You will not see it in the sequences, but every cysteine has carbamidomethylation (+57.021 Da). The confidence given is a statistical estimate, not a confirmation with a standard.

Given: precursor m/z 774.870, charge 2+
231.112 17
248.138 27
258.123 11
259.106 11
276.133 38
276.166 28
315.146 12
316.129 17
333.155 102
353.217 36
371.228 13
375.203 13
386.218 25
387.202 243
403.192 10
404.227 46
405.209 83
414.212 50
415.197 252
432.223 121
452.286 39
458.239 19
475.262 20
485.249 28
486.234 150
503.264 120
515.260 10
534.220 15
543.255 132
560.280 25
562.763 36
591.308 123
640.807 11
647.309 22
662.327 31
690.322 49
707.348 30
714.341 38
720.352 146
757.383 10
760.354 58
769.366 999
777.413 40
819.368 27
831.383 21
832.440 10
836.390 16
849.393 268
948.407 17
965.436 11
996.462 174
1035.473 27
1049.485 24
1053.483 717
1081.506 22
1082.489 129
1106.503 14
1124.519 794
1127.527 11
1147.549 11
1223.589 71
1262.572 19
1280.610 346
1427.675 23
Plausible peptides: {"M[Oxidation]TIPTASEAQEQAR": "25%", "NLTGSSSVGWGGGVDR": "15%"}
Peak labels (best match): y4-NH3 = 486.234, y4 = 503.264, y4-H2O = 485.249, b5 = 560.280, y7 = 831.383

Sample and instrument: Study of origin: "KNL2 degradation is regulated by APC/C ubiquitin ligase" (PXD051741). Sample species: Arabidopsis thaliana. Conditions of this sample: extract: IgG bead affinity purification, in-gel tryptic digest. The protein sample was treated with trypsin for digestion. Spectra from maXis.